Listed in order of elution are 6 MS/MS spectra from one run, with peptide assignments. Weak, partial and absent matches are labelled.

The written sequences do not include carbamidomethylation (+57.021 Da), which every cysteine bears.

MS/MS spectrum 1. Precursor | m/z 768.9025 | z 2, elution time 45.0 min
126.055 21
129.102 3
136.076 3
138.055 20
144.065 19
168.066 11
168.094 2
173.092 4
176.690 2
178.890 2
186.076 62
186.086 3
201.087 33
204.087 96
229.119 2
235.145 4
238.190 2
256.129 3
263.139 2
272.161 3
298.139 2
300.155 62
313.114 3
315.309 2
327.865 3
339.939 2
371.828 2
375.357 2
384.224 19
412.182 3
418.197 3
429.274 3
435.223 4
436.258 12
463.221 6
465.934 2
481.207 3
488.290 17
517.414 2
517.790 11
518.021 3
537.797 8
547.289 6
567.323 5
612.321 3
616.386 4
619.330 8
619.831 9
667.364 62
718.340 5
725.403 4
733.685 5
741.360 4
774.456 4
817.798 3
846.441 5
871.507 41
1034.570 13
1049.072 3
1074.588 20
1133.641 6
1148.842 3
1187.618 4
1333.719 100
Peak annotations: [(488.290, "y4"), (616.386, "y5 +K"), (774.456, "y7 +SA"), (871.507, "y8 +P"), (436.258, "y8++"), (1034.570, "y9 +Y"), (517.790, "y9++"), (1133.641, "y10 +V"), (567.323, "y10++"), (201.087, "b2 +AE"), (300.155, "b3 +V"), (463.221, "b4 +Y"), (718.340, "b7 +PSA"), (846.441, "b8 +K"), (1187.618, "b11 +PMI"), (129.102, "y1-H2O"), (173.092, "a2"), (272.161, "a3"), (435.223, "a4"), (138.055, "oxonium HexNAc fragment"), (144.065, "oxonium HexNAc fragment"), (168.066, "oxonium HexNAc-2H2O"), (186.076, "oxonium HexNAc-H2O"), (204.087, "oxonium HexNAc"), (667.364, "Y0++"), (1333.719, "Y0"), (229.119, "internal EV"), (235.145, "internal VY-CO"), (256.129, "internal PSA"), (263.139, "internal VY"), (384.224, "internal PSAK"), (612.321, "internal PSAKPM"), (136.076, "Y immonium")]
Peptide: AEVYPS[+203.0794]AKPMIK
Estimated confidence: fairly confident, 90%

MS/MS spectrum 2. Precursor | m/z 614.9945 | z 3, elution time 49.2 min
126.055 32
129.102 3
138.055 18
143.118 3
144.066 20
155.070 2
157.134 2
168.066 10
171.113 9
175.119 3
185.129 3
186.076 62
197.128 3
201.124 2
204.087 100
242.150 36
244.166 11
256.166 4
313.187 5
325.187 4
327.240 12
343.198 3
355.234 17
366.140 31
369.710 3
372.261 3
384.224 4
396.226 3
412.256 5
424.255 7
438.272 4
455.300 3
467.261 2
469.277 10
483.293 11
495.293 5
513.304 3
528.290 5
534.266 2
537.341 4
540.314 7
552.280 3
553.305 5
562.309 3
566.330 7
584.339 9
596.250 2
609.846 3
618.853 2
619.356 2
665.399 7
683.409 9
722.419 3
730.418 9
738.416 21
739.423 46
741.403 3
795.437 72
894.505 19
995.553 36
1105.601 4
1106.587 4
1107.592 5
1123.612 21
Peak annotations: [(244.166, "y2 +PK"), (412.256, "y4 +PA"), (469.277, "y5 +G"), (540.314, "y6 +A"), (738.416, "y8 +PT"), (369.710, "y8++"), (795.437, "y9 +G"), (894.505, "y10 +V"), (995.553, "y11 +T"), (1123.612, "y12 +Q"), (562.309, "y12++"), (618.853, "y13++ +L"), (171.113, "b2 +VA"), (242.150, "b3 +A"), (355.234, "b4 +L"), (483.293, "b5 +Q"), (584.339, "b6 +T"), (683.409, "b7 +V"), (129.102, "y1-H2O"), (1105.601, "y12-H2O"), (1106.587, "y12-NH3"), (553.305, "y12-H2O++"), (609.846, "y13-H2O++"), (566.330, "b6-H2O"), (665.399, "b7-H2O"), (722.419, "b8-H2O"), (143.118, "a2"), (327.240, "a4"), (455.300, "a5"), (138.055, "oxonium HexNAc fragment"), (144.066, "oxonium HexNAc fragment"), (168.066, "oxonium HexNAc-2H2O"), (186.076, "oxonium HexNAc-H2O"), (204.087, "oxonium HexNAc"), (366.140, "oxonium HexHexNAc"), (739.423, "Y0++"), (157.134, "internal AL-CO"), (185.129, "internal AL"), (201.124, "internal TV"), (256.166, "internal AAL"), (313.187, "internal ALQ"), (325.187, "internal LQT-H2O"), (343.198, "internal LQT"), (384.224, "internal AALQ"), (619.356, "y13++ isotope"), (1107.592, "y12-NH3 isotope")]
Peptide: VAALQTVGPTAGPAPK + O-linked sugar of composition HexNAc1Hex1 (+365.132 Da) (site open)
Estimated confidence: fairly confident, 90%

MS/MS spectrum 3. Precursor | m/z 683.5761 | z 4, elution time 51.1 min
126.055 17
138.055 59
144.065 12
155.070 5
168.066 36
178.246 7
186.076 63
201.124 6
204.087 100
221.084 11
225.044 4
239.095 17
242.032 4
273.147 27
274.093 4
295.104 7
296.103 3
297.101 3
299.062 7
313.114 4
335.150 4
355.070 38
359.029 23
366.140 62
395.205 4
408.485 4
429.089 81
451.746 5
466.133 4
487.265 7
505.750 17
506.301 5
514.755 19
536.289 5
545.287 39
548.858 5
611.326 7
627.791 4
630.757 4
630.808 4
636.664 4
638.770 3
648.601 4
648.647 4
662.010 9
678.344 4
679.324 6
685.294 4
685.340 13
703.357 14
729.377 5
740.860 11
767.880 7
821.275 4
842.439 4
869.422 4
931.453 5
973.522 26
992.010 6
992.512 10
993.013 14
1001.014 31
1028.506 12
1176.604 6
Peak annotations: [(335.150, "y2 +CR"), (545.287, "y4 +PL"), (273.147, "y4++"), (703.357, "y6 +GT"), (931.453, "y8 +PM"), (1028.506, "y9 +P"), (514.755, "y9++"), (201.124, "b2 +LS"), (451.746, "b9++"), (973.522, "b10 +A"), (487.265, "b10++"), (678.344, "b14++"), (685.340, "y6-H2O"), (505.750, "y9-H2O++"), (138.055, "oxonium HexNAc fragment"), (144.065, "oxonium HexNAc fragment"), (168.066, "oxonium HexNAc-2H2O"), (186.076, "oxonium HexNAc-H2O"), (204.087, "oxonium HexNAc"), (366.140, "oxonium HexHexNAc"), (1001.014, "Y0++")]
Peptide: LSLHHAATAAPPMGTPLCR + O-linked sugar of composition HexNAc2Hex2 (+730.264 Da) (site open)
Estimated confidence: fairly confident, 90%

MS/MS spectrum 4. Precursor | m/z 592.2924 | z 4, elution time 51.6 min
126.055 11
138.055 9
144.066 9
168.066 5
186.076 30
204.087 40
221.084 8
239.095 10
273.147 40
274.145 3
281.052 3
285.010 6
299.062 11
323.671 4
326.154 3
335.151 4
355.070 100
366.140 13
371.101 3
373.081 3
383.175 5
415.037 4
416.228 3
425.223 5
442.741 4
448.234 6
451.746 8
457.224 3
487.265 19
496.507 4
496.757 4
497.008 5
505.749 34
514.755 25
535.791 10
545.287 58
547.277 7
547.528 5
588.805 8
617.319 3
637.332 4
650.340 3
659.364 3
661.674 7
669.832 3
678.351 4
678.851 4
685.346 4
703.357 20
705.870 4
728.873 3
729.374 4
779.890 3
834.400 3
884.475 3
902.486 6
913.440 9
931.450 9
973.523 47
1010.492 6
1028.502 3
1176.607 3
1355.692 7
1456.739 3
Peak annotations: none
Peptide: not identified

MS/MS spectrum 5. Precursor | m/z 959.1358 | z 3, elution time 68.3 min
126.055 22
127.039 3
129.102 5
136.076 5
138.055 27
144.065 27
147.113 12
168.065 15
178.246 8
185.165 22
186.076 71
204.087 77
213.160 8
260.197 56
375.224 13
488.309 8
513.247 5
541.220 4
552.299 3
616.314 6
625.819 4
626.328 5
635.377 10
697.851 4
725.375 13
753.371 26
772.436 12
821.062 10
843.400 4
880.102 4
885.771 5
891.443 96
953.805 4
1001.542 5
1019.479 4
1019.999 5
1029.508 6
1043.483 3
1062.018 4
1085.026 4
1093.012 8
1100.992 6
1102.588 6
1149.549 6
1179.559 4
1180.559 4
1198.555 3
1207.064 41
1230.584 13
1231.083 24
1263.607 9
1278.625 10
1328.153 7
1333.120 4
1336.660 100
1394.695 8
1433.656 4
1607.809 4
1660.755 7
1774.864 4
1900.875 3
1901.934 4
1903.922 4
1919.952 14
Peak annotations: [(147.113, "y1 +K"), (260.197, "y2 +I"), (375.224, "y3 +D"), (488.309, "y4 +I"), (635.377, "y5 +F"), (772.436, "y6 +H"), (1001.542, "y8 +TQ"), (1102.588, "y9 +T"), (1394.695, "y11 +YE"), (697.851, "y11++"), (1607.809, "y14 +GGV"), (1919.952, "y18"), (1230.584, "y23++"), (213.160, "b2 +LV"), (616.314, "b6"), (753.371, "b7 +H"), (1179.559, "b13"), (1278.625, "b14 +V"), (1900.875, "b19"), (1019.479, "b20++ +H"), (1093.012, "b21++ +F"), (1149.549, "b22++ +I"), (1207.064, "b23++ +D"), (1263.607, "b24++ +I"), (129.102, "y1-H2O"), (1901.934, "y18-H2O"), (1019.999, "y19-H2O++"), (1198.555, "b23-NH3++"), (185.165, "a2"), (725.375, "a7"), (138.055, "oxonium HexNAc fragment"), (144.065, "oxonium HexNAc fragment"), (168.065, "oxonium HexNAc-2H2O"), (186.076, "oxonium HexNAc-H2O"), (204.087, "oxonium HexNAc"), (891.443, "Y0+++"), (1336.660, "Y0++"), (513.247, "internal HFID"), (136.076, "Y immonium"), (1180.559, "b13 isotope"), (1231.083, "y23++ isotope")]
Peptide: LVSGMQHPGSAGGVYETTQHFIDIK with O-linked sugar of composition HexNAc1 (+203.079 Da); the site is not settled
Estimated confidence: fairly confident, 90%

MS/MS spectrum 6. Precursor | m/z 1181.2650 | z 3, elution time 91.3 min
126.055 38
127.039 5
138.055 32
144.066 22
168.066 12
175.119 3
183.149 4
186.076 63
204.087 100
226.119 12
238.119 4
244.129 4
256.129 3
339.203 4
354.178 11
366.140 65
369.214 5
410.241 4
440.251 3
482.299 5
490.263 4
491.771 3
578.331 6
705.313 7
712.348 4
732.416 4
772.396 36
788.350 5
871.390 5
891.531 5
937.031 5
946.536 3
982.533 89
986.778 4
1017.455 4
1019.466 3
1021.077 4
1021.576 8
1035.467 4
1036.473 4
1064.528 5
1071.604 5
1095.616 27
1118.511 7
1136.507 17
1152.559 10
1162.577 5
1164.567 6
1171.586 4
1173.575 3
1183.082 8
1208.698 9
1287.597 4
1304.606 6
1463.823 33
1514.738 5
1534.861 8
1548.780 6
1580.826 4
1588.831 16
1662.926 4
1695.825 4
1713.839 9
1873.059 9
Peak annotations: [(175.119, "y1 +R"), (490.263, "y4 +SVE"), (772.396, "y7 +PGQ"), (982.533, "y9 +PL"), (491.771, "y9++"), (1095.616, "y10 +L"), (1208.698, "y11 +I"), (1463.823, "y14 +PSA"), (732.416, "y14++"), (1534.861, "y15 +A"), (1662.926, "y16 +Q"), (1873.059, "y18 +PI"), (937.031, "y18++"), (1021.077, "y20++ +PA"), (1071.604, "y21++ +T"), (705.313, "b6"), (1035.467, "b9 +TTQ"), (1136.507, "b10 +T"), (1304.606, "b12 +PA"), (1514.738, "b14 +PI"), (1713.839, "b16 +QA"), (788.350, "b7-H2O"), (1017.455, "b9-H2O"), (1118.511, "b10-H2O"), (1695.825, "b16-H2O"), (138.055, "oxonium HexNAc fragment"), (144.066, "oxonium HexNAc fragment"), (168.066, "oxonium HexNAc-2H2O"), (186.076, "oxonium HexNAc-H2O"), (204.087, "oxonium HexNAc"), (366.140, "oxonium HexHexNAc"), (1588.831, "Y0++"), (238.119, "internal APS-H2O"), (256.129, "internal APS"), (339.203, "internal PIQ"), (369.214, "internal PSAI"), (410.241, "internal APIQ"), (482.299, "internal PSAIL"), (578.331, "internal PAPIQA"), (1021.576, "y20++ isotope"), (1036.473, "b9 isotope")]
Peptide: IEETTMTTQTPAPIQAPSAILPLPGQSVER and O-linked sugar of composition HexNAc1Hex1 (+365.132 Da), position not fixed by the fragments
Estimated confidence: fairly confident, 90%

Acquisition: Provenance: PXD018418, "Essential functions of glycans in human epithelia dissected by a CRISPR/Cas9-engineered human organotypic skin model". This sample is of Homo sapiens origin. Human N/TERT-1 keratinocytes, used to build CRISPR/Cas9-engineered organotypic skin tissues, were profiled for O-GalNAc glycoproteome. Digests were desialylated, enriched by Jacalin lectin weak affinity chromatography and fractionated at high pH before ETD/HCD analysis. Recorded for this sample: run type: fraction series; strain: N/TERT-1 keratinocytes; material: cells; medium: Keratinocyte Serum-free Medium; extract: Jacalin LWAC O-GalNAc glycopeptide enrichment after neuraminidase; fraction: high pH fraction 4. Enzymatic digestion was performed using trypsin. Data acquired on Orbitrap Fusion Lumos.